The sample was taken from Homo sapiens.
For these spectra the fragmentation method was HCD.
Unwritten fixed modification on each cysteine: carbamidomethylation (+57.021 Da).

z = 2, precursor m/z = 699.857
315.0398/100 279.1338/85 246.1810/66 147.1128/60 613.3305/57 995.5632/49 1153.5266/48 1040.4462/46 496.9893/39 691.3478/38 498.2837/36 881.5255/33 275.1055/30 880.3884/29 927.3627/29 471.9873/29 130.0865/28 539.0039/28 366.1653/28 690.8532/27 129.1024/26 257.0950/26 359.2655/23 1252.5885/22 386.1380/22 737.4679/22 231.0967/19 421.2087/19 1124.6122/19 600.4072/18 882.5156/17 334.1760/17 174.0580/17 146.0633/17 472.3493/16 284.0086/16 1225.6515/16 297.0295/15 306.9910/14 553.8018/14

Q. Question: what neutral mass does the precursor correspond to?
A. Neutral mass: 1397.699 Da; formula: (m/z − 1.00728) × 2.

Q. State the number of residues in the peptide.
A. A total of 12 residues.

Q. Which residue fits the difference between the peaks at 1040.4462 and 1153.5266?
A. Here the gap is 113.0804, a match for leucine or isoleucine (L/I) with its residue mass of 113.0841.

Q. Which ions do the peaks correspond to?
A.
* 147.11 = y1
* 246.18 = y2
* 359.27 = y3
* 472.35 = y4
* 600.41 = y5
* 737.47 = y6
* 881.53 = y8
* 995.56 = y9
* 498.28 = y9++
* 1124.61 = y10
* 1225.65 = y11
* 613.33 = y11++
* 174.06 = b1
* 275.11 = b2
* 927.36 = b8
* 1040.45 = b9
* 1153.53 = b10
* 1252.59 = b11
* 129.10 = y1-H2O
* 130.09 = y1-NH3
* 553.80 = y10-H2O++
* 257.10 = b2-H2O
* 386.14 = b3-H2O
* 146.06 = a1
* 690.85 = p-H2O++
* 691.35 = p-NH3++
* 231.10 = int TE

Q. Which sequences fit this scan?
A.
1. [Acetyl]-MTENGSHQLIVK	secure

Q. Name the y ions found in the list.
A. y1, y2, y3, y4, y5, y6, y8, y9, y10 and y11.

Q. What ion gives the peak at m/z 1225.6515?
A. The peak at m/z 1225.6515 comes from y11, that is, the last 11 residues (TENGSHQLIVK), charge 1+.

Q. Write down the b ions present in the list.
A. b1, b2, b8, b9, b10 and b11.